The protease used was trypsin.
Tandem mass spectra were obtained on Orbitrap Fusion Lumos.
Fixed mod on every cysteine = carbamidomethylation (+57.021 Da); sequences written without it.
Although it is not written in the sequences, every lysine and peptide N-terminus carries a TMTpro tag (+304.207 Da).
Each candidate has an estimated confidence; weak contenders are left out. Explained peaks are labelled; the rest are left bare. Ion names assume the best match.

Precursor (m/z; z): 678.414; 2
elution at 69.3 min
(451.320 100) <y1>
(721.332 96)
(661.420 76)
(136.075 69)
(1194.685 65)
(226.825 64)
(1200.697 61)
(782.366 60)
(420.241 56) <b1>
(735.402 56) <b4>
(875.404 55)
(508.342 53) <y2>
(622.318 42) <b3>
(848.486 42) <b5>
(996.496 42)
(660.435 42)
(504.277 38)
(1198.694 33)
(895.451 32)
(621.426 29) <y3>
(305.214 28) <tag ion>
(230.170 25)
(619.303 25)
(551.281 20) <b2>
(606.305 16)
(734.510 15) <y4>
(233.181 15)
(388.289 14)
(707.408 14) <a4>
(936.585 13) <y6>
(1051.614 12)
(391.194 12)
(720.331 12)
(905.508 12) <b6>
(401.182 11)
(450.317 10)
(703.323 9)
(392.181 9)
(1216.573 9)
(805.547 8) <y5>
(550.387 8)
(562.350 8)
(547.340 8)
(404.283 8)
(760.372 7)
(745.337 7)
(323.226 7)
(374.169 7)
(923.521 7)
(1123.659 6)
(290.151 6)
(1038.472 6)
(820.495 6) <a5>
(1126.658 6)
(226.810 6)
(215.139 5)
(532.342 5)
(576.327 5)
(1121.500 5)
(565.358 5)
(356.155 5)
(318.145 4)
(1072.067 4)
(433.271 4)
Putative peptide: DMALLGK
Estimated confidence: firm
PTMs: only the fixed ones
Calculated mass: 1354.8140 Da
Intensity explained: 32%
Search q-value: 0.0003
Order not fixed by the main ion series: none
Apparently also in the isolation window: DGEDPGYTLYDLSER (3+), giving y3 (391.194); y4 (504.277); b3 (606.305); y5 (619.303); b4 (721.332); y6 (782.366); b6 (875.404); y7 (895.451); y8 (996.496); b7 (1038.472)